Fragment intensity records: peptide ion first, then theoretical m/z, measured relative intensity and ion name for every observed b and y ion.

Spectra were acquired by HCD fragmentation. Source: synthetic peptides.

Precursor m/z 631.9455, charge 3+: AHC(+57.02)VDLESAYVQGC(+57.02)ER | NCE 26
175.119, 6 [y1]
209.103, 2 [b2]
304.162, 2 [y2]
325.140, 6 [y5(2+)]
374.674, 6 [y6(2+)]
413.182, 5 [b7(2+)]
456.206, 8 [y7(2+)]
456.698, 9 [b8(2+)]
464.192, 6 [y3]
468.202, 3 [b4]
492.216, 10 [b9(2+)]
521.214, 67 [y4]
573.748, 7 [b10(2+)]
583.229, 7 [b5]
649.272, 100 [y5]
696.313, 16 [b6]
748.341, 54 [y6]
825.356, 21 [b7]
911.404, 36 [y7]
912.388, 27 [b8]
982.441, 9 [y8]
983.425, 44 [b9]
1069.473, 10 [y9]
1146.488, 26 [b10]

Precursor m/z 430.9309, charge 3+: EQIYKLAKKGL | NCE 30
132.102, 5 [y1]
189.123, 6 [y2]
258.108, 13 [b2]
258.679, 5 [y5(2+)]
315.221, 10 [y6(2+)]
317.218, 28 [y3]
371.193, 4 [b3]
379.268, 55 [y7(2+)]
445.313, 19 [y4]
460.800, 100 [y8(2+)]
516.350, 46 [y5]
517.342, 71 [y9(2+)]
580.345, 30 [b10(2+)]
581.371, 7 [y10(2+)]
629.434, 43 [y6]
757.529, 18 [y7]
920.593, 5 [y8]

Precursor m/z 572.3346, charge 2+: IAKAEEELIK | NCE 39
147.113, 68 [y1]
185.128, 16 [b2]
260.197, 34 [y2]
313.223, 4 [b3]
373.281, 21 [y3]
384.261, 14 [b4]
386.198, 3 [b7(2+)]
480.274, 39 [y8(2+)]
502.324, 16 [y4]
513.303, 3 [b5]
515.793, 10 [y9(2+)]
631.366, 16 [y5]
642.346, 3 [b6]
760.409, 29 [y6]
771.388, 31 [b7]
831.446, 100 [y7]
884.472, 14 [b8]
959.541, 33 [y8]
1030.578, 17 [y9]

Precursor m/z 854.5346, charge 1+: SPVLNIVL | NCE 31
185.092, 13 [b2]
231.170, 7 [y2]
284.160, 85 [b3]
397.245, 46 [b4]
511.287, 100 [b5]
624.372, 86 [b6]
723.440, 16 [b7]

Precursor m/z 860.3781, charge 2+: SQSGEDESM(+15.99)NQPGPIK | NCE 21
147.113, 15 [y1]
216.098, 29 [b2]
303.130, 10 [b3]
357.250, 9 [y3]
360.151, 2 [b4]
414.271, 6 [y4]
489.194, 12 [b5]
511.324, 100 [y5]
604.221, 12 [b6]
616.285, 2 [y11(2+)]
639.382, 8 [y6]
709.317, 6 [y13(2+)]
733.263, 11 [b7]
752.833, 80 [y14(2+)]
816.862, 4 [y15(2+)]
820.296, 4 [b8]
900.461, 9 [y8]
967.331, 4 [b9]
987.493, 29 [y9]
1081.374, 6 [b10]
1116.535, 14 [y10]
1209.432, 41 [b11]
1231.562, 22 [y11]
1306.485, 1 [b12]
1360.605, 4 [y12]
1363.507, 4 [b13]
1417.626, 11 [y13]
1504.658, 21 [y14]
1573.643, 9 [b15]

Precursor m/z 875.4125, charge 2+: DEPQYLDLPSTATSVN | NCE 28
133.061, 25 [y1]
232.129, 18 [y2]
245.077, 10 [b2]
319.161, 8 [y3]
342.130, 3 [b3]
420.209, 10 [y4]
470.188, 16 [b4]
491.246, 6 [y5]
592.294, 5 [y6]
633.251, 32 [b5]
679.326, 2 [y7]
746.336, 29 [b6]
776.378, 100 [y8]
861.362, 18 [b7]
889.463, 17 [y9]
974.447, 51 [b8]
1071.499, 3 [b9]
1117.573, 5 [y11]
1259.579, 3 [b11]
1280.637, 3 [y12]
1330.616, 4 [b12]

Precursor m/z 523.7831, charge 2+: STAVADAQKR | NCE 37
175.119, 31 [y1]
189.087, 14 [b2]
260.124, 16 [b3]
303.214, 2 [y2]
344.690, 9 [y6(2+)]
359.193, 4 [b4]
394.225, 8 [y7(2+)]
429.743, 7 [y8(2+)]
431.272, 3 [y3]
480.267, 2 [y9(2+)]
502.310, 45 [y4]
617.337, 37 [y5]
688.374, 100 [y6]
787.442, 40 [y7]
858.479, 40 [y8]

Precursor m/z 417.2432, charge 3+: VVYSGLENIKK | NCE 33
147.113, 24 [y1]
199.144, 31 [b2]
275.208, 34 [y2]
372.734, 5 [y6(2+)]
388.292, 11 [y3]
401.245, 10 [y7(2+)]
444.761, 21 [y8(2+)]
502.335, 28 [y4]
526.293, 9 [y9(2+)]
631.377, 40 [y5]
744.461, 14 [y6]
801.483, 65 [y7]
888.515, 100 [y8]
1051.578, 7 [y9]

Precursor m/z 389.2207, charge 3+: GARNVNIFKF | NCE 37
129.066, 6 [b2]
143.087, 2 [b3(2+)]
166.086, 16 [y1]
221.128, 1 [y3(2+)]
285.167, 49 [b3]
294.181, 60 [y2]
399.210, 100 [b4]
441.250, 26 [y3]
498.278, 33 [b5]
519.298, 2 [y8(2+)]
554.334, 4 [y4]
612.321, 40 [b6]
668.377, 1 [y5]
725.405, 1 [b7]